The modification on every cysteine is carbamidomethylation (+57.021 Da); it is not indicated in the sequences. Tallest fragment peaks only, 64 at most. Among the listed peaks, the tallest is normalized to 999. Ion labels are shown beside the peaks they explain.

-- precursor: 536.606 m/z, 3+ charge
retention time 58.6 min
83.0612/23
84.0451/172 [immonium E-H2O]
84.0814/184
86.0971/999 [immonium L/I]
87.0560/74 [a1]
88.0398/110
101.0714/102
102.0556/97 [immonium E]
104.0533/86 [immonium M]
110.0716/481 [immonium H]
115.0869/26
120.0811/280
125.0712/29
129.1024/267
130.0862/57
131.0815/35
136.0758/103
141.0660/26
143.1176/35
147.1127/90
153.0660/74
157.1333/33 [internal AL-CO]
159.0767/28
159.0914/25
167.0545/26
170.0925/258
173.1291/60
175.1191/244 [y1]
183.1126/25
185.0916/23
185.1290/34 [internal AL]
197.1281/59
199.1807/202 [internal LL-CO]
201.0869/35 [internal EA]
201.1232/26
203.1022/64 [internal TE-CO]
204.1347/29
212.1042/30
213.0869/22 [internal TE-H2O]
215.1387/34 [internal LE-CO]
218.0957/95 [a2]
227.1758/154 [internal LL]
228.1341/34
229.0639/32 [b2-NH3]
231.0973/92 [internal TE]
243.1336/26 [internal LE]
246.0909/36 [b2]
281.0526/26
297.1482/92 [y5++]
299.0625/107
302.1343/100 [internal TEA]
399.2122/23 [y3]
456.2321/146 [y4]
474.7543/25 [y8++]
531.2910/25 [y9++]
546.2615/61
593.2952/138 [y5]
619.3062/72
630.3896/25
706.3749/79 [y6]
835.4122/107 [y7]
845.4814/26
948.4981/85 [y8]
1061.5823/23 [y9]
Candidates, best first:
1) NMTEALLELHGHSR | 99%
Modified residues: none
Molecular formula: C67H110N22O22S
Bond coverage: 9 of 13
Protein: Coronin (CORO2B, A0ABI7Z424)
Protein's organism: Felis catus
Precursor neutral mass: 1606.796 Da
Residues the ladder does not order: N1-M2, T3-A5, H12-S13

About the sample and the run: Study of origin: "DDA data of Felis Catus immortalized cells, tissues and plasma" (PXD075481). The sample was sourced from Felis catus. Digested with trypsin. Instrument = Q Exactive HF; fragmentation = HCD.